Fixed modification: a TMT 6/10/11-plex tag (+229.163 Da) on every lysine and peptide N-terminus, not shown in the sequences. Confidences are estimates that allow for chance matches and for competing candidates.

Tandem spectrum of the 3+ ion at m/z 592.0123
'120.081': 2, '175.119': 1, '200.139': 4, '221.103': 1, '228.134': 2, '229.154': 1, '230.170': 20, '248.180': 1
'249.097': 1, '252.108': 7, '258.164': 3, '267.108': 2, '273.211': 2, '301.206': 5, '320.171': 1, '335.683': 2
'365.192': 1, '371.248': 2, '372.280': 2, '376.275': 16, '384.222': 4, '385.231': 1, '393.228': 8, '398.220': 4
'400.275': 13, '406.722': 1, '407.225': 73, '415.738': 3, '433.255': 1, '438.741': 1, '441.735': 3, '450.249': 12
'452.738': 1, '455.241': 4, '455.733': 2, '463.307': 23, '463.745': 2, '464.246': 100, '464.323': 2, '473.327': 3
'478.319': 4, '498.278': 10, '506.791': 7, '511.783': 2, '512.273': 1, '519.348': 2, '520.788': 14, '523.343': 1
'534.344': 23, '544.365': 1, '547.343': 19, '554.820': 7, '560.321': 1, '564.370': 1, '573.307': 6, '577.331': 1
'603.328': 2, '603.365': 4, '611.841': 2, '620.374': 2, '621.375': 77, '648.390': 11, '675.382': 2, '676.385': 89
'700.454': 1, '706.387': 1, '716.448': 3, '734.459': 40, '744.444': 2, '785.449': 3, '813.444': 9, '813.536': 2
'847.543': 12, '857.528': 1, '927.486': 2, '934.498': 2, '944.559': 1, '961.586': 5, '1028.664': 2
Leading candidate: AVFEHNLLSASK
Estimated confidence: high
Next best: none
Calculated monoisotopic mass: 1773.0191 Da; Precursor error: -2.2 ppm; Share of listed intensity explained: 84%; Bond coverage: 11 of 11; Protein match: COP9 signalosome complex subunit 4 (CSN4, Q9V345); Taxon: Drosophila melanogaster; Neutral mass: 1773.015 Da
Ion assignments:
376.275,y1
463.307,y2
534.344,y3
621.375,y4
734.459,y5
847.543,y6
961.586,y7
301.206,b1
400.275,b2
547.343,b3
676.385,b4
813.444,b5
407.225,b5++
927.486,b6
464.246,b6++
520.788,b7++
577.331,b8++
603.365,y4-H2O
716.448,y5-H2O
944.559,y7-NH3
398.220,b5-H2O++
455.241,b6-H2O++
455.733,b6-NH3++
511.783,b7-H2O++
512.273,b7-NH3++
611.841,b9-H2O++
273.211,a1
372.280,a2
519.348,a3
648.390,a4
785.449,a5
200.139,int NL-CO
228.134,int NL
249.097,int EH-H2O
252.108,int HN
267.108,int EH
365.192,int HNL
120.081,imm F
230.170,whole tag

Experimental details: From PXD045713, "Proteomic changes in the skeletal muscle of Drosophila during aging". The sample was sourced from Drosophila melanogaster. Sample conditions: run type: fraction series; strain: w1118; material: thorax (skeletal muscle), male; mixed conditions: age 1 week and 8 weeks; fraction: 4. Proteins were proteolysed with trypsin. Acquired on Orbitrap Fusion with HCD.